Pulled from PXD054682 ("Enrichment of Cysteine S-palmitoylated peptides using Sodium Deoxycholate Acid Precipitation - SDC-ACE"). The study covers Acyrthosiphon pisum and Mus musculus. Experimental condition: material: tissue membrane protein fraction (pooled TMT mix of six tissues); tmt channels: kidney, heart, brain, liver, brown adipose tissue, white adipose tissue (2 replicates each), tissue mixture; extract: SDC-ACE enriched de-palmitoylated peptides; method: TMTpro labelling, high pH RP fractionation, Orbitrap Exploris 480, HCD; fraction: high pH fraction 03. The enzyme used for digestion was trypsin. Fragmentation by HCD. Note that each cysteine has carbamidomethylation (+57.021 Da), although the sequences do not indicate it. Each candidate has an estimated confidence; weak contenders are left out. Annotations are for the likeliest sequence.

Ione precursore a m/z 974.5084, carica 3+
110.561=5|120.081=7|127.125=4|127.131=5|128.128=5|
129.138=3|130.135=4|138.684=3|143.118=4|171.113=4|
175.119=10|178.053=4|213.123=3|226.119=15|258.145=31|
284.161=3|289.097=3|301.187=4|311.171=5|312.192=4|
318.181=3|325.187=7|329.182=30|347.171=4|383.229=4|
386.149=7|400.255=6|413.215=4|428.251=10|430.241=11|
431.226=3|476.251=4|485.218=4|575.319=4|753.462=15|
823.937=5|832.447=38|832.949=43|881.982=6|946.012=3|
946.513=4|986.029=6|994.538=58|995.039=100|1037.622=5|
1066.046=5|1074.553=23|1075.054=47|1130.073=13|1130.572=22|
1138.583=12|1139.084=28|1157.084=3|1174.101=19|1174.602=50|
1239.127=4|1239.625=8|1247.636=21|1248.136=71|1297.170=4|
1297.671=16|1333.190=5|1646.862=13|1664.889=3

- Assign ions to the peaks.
  m/z 175.119: y1
m/z 430.241: y4
m/z 753.462: y7
m/z 1037.622: y9
m/z 832.447: y15²⁺
m/z 881.982: y16²⁺
m/z 946.012: y17²⁺
m/z 994.538: y18²⁺
m/z 1074.553: y19²⁺
m/z 1138.583: y20²⁺
m/z 1174.101: y21²⁺
m/z 1247.636: y22²⁺
m/z 1297.170: y23²⁺
m/z 258.145: b3
m/z 329.182: b4
m/z 428.251: b5
m/z 575.319: b6
m/z 413.215: y4-NH3
m/z 1646.862: y15-NH3
m/z 823.937: y15-NH3²⁺
m/z 986.029: y18-NH3²⁺
m/z 1066.046: y19-NH3²⁺
m/z 1130.073: y20-NH3²⁺
m/z 1239.127: y22-NH3²⁺
m/z 311.171: b4-H2O
m/z 301.187: a4
m/z 400.255: a5
m/z 143.118: internal-GL-CO
m/z 171.113: internal-GL
m/z 226.119: internal-PQ
m/z 289.097: internal-QC
m/z 318.181: internal-AVF
m/z 325.187: internal-PQV
m/z 347.171: internal-FAQ
m/z 386.149: internal-QCP
m/z 485.218: internal-CPQV
m/z 120.081: F immonium
m/z 832.949: y15²⁺ M+1
m/z 946.513: y17²⁺ M+1
m/z 995.039: y18²⁺ M+1
m/z 1075.054: y19²⁺ M+1
m/z 1130.572: y20-NH3²⁺ M+1
m/z 1139.084: y20²⁺ M+1
m/z 1174.602: y21²⁺ M+1
m/z 1239.625: y22-NH3²⁺ M+1

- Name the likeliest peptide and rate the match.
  {"SGLAVFAQCPQVPASQNEQRPLLPASR": "99%"}

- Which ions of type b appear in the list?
  b3, b4, b5 and b6.